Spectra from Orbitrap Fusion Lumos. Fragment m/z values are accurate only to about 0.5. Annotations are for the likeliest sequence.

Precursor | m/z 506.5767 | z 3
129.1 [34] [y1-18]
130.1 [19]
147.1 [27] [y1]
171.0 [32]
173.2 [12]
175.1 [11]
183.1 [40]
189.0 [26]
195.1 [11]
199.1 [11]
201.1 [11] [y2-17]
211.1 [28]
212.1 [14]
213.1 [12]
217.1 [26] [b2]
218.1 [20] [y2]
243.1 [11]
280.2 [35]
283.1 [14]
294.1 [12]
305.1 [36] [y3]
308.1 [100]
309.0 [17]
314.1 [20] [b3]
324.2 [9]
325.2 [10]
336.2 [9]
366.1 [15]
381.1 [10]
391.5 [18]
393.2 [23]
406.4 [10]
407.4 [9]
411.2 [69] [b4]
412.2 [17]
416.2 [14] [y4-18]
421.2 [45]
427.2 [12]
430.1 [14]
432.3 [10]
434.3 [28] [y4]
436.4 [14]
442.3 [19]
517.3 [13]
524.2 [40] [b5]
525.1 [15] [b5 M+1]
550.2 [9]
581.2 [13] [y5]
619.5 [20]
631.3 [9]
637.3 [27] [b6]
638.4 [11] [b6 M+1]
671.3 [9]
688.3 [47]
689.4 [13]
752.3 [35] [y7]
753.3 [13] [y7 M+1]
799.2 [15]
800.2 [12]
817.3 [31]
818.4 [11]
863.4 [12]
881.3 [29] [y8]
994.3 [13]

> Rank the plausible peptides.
{"TDPPIIEGNM(ox)ESAK": 0.99}

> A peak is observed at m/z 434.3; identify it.
What appears at m/z 434.3 is y4, namely the last 4 residues (ESAK), charge 1+.

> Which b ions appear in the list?
b2, b3, b4, b5 and b6.

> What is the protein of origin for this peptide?
Contactin-1 (Cntn1, Q63198), residues 656 to 669.